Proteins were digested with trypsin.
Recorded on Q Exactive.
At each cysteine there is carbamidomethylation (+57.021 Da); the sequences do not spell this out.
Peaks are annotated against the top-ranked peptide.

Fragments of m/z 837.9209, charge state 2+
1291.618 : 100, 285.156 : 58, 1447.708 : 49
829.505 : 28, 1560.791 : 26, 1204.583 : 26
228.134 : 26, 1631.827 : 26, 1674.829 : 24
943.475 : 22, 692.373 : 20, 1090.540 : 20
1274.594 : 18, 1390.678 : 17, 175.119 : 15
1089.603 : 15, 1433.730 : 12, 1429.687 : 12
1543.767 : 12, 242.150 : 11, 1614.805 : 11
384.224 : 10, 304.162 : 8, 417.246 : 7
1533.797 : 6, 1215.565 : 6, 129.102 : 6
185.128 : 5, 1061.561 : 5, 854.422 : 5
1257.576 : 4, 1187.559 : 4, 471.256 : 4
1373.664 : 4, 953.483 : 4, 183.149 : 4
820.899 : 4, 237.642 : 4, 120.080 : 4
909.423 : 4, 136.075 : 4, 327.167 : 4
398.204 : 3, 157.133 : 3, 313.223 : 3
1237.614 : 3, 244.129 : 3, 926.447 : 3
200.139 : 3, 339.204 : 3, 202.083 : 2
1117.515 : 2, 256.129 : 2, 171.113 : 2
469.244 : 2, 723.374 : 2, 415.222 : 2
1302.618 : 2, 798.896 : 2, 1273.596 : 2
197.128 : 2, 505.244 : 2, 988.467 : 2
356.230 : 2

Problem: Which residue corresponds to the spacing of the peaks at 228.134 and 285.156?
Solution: The peaks are 57.022 apart, matching glycine (G) with residue mass 57.021.

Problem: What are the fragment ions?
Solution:
y(1) +R	175.119
y(2) +E	304.162
y(3) +I	417.246
y(5) +FQ	692.373
y(7) +NH	943.475
y(8) +F	1090.540
y(9) +N	1204.583
y(10) +S	1291.618
y(11) +V	1390.678
y(12) +G	1447.708
y(13) +L	1560.791
b(2) +(carb)-AL	228.134
b(3) +G	285.156
b(4) +V	384.224
b(5) +S	471.256
y(7)-NH3	926.447
y(9)-NH3	1187.559
y(10)-H2O	1273.596
y(10)-NH3	1274.594
y(11)-NH3	1373.664
y(12)-H2O	1429.687
y(13)-NH3	1543.767
a(2)	200.139
a(4)	356.230
parent	1674.829
internal LG	171.113
internal SN	202.083
internal QI	242.150
internal GVS	244.129
immonium F	120.080

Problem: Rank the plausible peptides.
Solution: (carb)-ALGVSNFNHFQIER
Confidence: 90%

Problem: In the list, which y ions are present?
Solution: y1, y2, y3, y5, y7, y8, y9, y10, y11, y12 and y13.

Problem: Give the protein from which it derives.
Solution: Aldo-keto reductase family 1 member B7 (Akr1b7, Q5RJP0), residues 156 to 169; number of other genes with the same peptide: 3.